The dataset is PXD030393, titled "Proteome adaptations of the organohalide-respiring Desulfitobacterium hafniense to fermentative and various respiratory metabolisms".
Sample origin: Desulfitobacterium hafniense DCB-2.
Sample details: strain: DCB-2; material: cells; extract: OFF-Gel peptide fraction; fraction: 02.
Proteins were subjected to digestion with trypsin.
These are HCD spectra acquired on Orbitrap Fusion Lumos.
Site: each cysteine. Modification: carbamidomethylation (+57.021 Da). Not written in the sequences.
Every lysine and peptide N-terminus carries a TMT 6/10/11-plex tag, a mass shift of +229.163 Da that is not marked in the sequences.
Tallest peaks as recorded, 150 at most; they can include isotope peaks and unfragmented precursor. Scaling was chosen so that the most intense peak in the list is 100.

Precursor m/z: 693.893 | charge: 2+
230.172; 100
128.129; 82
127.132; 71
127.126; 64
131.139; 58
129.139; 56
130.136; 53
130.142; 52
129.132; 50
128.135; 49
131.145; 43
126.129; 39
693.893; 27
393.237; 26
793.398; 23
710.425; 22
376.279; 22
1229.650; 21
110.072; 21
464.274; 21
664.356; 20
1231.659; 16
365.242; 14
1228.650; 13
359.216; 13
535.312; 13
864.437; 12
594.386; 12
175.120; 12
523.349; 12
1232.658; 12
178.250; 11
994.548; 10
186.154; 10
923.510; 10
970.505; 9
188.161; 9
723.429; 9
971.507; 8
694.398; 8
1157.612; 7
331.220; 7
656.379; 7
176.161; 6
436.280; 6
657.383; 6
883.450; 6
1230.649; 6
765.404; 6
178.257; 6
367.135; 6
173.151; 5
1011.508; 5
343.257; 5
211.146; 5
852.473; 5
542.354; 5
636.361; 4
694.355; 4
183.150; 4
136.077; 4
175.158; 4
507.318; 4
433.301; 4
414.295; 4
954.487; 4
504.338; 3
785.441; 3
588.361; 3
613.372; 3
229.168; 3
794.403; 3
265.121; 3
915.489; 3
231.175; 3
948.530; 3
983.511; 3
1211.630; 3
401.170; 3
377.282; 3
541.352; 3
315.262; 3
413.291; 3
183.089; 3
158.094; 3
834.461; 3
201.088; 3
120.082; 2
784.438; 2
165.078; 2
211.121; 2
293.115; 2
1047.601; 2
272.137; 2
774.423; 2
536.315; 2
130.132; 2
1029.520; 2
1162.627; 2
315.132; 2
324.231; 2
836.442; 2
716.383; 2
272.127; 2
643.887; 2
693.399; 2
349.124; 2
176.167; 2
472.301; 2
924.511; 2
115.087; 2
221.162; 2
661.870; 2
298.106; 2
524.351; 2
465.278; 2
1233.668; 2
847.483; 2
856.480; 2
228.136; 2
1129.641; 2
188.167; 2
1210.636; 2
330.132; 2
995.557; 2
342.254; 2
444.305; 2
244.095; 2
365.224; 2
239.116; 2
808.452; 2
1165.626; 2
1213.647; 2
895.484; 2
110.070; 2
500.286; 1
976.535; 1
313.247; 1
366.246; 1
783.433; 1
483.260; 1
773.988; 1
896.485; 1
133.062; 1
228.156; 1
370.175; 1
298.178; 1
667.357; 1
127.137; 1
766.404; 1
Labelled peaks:
ion	m/z
immonium F	120.082
reporter	126.129
reporter	127.126
reporter	127.132
reporter	127.137
reporter	128.129
reporter	128.135
reporter	129.132
reporter	129.139
reporter	130.132
reporter	130.136
reporter	130.142
reporter	131.139
reporter	131.145
immonium Y	136.077
intact tag	230.172
intact tag M+1	231.175
AAE internal	272.127
AEE internal	330.132
a1	365.242
a1 M+1	366.246
y1	376.279
y1 M+1	377.282
b1	393.237
AAEE internal	401.170
a2	436.280
b2	464.274
b2 M+1	465.278
a3	507.318
y2	523.349
y2 M+1	524.351
b3	535.312
b3 M+1	536.315
y3	594.386
a4	636.361
b4	664.356
parent²⁺	693.893
parent²⁺ M+1	694.398
y4	723.429
a5	765.404
a5 M+1	766.404
b5	793.398
b5 M+1	794.403
y5-H2O	834.461
a6	836.442
y5	852.473
b6	864.437
y6	923.510
y6 M+1	924.511
y7-H2O	976.535
a7	983.511
y7	994.548
y7 M+1	995.557
b7	1011.508
Candidate peptides:
* YAAEEAFK (99%)
PTMs: only the fixed ones
Formula: C59[13C]8H101N11[15N]2O18
Matched intensity: 71%
Backbone bonds with an ion: 7 of 7
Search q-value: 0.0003
Source protein: Major membrane immunogen, membrane-anchored lipoprotein (Dhaf_1503, B8FP30)
Position in protein: 302-309
Taxon: Desulfitobacterium hafniense
Neutral mass: 1385.771 Da